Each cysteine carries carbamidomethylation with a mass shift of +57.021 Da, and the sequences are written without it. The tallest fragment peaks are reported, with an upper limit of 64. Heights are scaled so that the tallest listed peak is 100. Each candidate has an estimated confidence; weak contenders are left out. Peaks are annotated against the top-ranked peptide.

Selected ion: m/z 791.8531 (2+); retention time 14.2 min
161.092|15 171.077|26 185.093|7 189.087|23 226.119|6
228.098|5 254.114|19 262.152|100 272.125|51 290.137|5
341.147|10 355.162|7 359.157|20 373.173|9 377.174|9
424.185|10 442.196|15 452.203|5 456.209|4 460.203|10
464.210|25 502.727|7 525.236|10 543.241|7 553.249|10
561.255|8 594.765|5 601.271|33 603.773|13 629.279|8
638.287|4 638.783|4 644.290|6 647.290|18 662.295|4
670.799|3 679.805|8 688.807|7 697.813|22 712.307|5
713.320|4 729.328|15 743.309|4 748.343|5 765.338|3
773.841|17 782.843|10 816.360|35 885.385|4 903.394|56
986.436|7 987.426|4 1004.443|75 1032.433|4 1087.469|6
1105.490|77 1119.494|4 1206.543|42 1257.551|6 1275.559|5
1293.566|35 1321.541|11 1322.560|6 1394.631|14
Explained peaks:
ion	m/z
y2 +SR	262.15
y4 +SD	464.21
y5 +H	601.27
y6 +Q	729.33
y7 +S	816.36
y8 +S	903.39
y8^2+	452.20
y9 +T	1004.44
y9^2+	502.73
y10 +T	1105.49
y10^2+	553.25
y12 +ST	1293.57
y12^2+	647.29
y13 +T	1394.63
y13^2+	697.81
y14^2+ +T	748.34
b2 +ST	189.09
b3 +T	290.14
b4 +S	377.17
b11	1119.49
b12 +S	1206.54
b12^2+	603.77
b13 +D	1321.54
y6-NH3	712.31
y8-H2O	885.39
y9-H2O	986.44
y9-NH3	987.43
y10-H2O	1087.47
y12-H2O	1275.56
y12-H2O^2+	638.29
y12-NH3^2+	638.78
y13-H2O^2+	688.81
b2-H2O	171.08
b3-H2O	272.13
b4-H2O	359.16
b5-H2O	460.20
b6-H2O	561.26
b7-H2O	662.30
b12-H2O^2+	594.77
a2	161.09
precursor-H2O^2+	782.84
Proposed peptides:
- STTSTTTSSQHSDSR	very high, 99%
Chemical formula: C59H99N21O30 | Precursor mass error: +3.1 ppm | Intensity explained: 83% | Cleavages seen: 13 of 14 | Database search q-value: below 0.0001 | Source protein: Heat shock protein hsp21.4 (Hsp21.4, Q5R1P5) | Taxon: Bombyx mori | Stretches of unproven order: S14-R15

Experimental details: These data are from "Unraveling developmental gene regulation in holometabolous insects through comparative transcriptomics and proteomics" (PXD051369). The specimen is from Bombyx mori. Protease for the digest: trypsin. Measured on Orbitrap Exploris 480 (HCD).